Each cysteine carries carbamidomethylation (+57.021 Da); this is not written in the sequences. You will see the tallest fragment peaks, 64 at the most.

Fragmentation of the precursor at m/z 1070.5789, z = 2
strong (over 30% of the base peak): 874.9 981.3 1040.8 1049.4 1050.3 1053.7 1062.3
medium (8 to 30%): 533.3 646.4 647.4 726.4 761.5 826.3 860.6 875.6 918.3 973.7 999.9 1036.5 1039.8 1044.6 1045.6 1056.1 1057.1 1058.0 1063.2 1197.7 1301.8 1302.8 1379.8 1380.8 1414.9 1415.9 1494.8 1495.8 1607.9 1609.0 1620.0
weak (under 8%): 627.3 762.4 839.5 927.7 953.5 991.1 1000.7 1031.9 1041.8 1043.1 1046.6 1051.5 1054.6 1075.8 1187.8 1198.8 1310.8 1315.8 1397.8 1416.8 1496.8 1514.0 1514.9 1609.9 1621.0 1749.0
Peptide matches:
  (carb)-VYSPHVLNLTLVDLPGMTK: 85%
Theoretical neutral mass: 2139.1398 Da
Cleavages seen: 13 of 18
Organism: Mus musculus
Order taken from the database: L9-T10, P15-K19
Explained peaks: 533.3 is y5, 627.3 is b5, 646.4 is y6, 647.4 is y6 isotope, 726.4 is b6, 761.5 is y7, 762.4 is y7 isotope, 826.3 is y15++, 839.5 is b7, 860.6 is y8, 874.9 is y16++, 918.3 is y17++, 953.5 is b8, 973.7 is y9, 999.9 is y18++, 1187.8 is y11, 1301.8 is y12, 1379.8 is b12, 1380.8 is b12 isotope, 1397.8 is y13-NH3, 1414.9 is y13, 1415.9 is y13 isotope, 1494.8 is b13, 1495.8 is y14-H2O, 1514.0 is y14, 1514.9 is y14 isotope, 1607.9 is b14, 1609.0 is b14 isotope

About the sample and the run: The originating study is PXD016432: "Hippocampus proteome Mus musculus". Sample from Mus musculus. Proteolysis: trypsin. Instrument and fragmentation method: Orbitrap Fusion ETD, CID. The fragment scans are low resolution (about ±0.5 m/z).